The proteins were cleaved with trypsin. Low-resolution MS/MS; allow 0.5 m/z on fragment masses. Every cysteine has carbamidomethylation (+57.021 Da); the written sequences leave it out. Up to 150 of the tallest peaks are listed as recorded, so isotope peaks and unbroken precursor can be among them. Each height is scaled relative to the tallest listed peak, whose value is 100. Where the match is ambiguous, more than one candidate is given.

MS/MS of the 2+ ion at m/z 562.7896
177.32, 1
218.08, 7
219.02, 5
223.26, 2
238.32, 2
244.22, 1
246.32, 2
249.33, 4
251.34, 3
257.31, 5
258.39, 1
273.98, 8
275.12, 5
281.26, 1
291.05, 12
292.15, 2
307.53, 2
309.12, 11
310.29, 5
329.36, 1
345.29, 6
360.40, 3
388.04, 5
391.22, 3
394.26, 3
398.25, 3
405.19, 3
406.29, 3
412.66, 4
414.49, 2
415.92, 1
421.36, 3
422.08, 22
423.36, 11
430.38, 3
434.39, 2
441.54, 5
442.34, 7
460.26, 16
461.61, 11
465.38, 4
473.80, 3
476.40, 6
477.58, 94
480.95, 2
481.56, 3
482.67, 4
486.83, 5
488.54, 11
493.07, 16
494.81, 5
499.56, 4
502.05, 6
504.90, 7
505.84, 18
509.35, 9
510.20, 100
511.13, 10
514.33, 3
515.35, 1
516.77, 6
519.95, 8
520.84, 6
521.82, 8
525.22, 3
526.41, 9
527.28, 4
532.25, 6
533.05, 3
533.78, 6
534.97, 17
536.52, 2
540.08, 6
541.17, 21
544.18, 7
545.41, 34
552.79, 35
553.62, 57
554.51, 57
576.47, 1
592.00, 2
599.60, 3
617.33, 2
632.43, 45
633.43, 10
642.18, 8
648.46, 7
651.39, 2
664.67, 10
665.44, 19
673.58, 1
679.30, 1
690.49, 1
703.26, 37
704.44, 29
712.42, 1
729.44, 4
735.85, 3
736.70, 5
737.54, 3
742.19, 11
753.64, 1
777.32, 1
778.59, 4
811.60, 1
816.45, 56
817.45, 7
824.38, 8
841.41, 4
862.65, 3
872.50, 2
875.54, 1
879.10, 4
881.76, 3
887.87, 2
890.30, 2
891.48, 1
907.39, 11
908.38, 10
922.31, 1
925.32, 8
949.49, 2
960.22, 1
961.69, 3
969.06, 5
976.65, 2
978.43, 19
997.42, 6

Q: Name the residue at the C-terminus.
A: K, that is, lysine.

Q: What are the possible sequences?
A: {"NGHIAGDLEAK": 0.99}

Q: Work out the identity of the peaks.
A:
218.08  y2
291.05  b3-H2O
309.12  b3
394.26  a4
405.19  b4-NH3
422.08  b4
460.26  y4
477.58  y9++
493.07  b5
505.84  y10++
532.25  b6-H2O
533.05  b6-H2O isotope
553.62  precursor-H2O++
632.43  y6
633.43  y6 isotope
665.44  b7
703.26  y7
816.45  y8
817.45  y8 isotope
907.39  b9
978.43  b10

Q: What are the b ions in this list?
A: b3, b4, b5, b7, b9 and b10.

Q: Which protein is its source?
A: Voltage-dependent ion-selective channel (M408DRAFT_69877, A0A0C2WQD4), residues 55 to 65.

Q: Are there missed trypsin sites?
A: No missed sites.